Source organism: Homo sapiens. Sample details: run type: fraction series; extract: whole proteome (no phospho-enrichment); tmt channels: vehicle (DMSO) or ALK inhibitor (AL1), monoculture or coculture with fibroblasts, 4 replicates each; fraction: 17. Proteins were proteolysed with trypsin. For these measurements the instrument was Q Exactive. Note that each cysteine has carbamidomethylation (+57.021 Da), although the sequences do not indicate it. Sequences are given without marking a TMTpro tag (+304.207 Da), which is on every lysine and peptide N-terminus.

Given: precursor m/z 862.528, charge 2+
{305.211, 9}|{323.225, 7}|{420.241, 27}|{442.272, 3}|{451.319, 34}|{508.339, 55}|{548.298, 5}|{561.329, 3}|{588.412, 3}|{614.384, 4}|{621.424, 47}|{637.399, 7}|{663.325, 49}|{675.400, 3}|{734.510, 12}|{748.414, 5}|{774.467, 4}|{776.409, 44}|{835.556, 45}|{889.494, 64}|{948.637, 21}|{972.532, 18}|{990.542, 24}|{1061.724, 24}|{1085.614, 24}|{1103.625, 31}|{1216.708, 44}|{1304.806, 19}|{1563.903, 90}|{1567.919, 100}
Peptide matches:
1. DQDLITIIGK - very strong
PTMs: only the fixed ones | Matched intensity: 73% | Cleavages seen: 9 of 9 | From protein: Vigilin (HDLBP, Q00341) | Protein positions: 770-779 | Species: Homo sapiens | Measured neutral mass: 1723.041 Da | Stretches of unproven order: none
Fragment assignments:
451.32 y1
508.34 y2
621.42 y3
734.51 y4
835.56 y5
948.64 y6
1061.72 y7
1304.81 y9
420.24 b1
548.30 b2
663.33 b3
776.41 b4
889.49 b5
990.54 b6
1103.63 b7
1216.71 b8
972.53 b6-H2O
1085.61 b7-H2O
748.41 a4
305.21 whole tag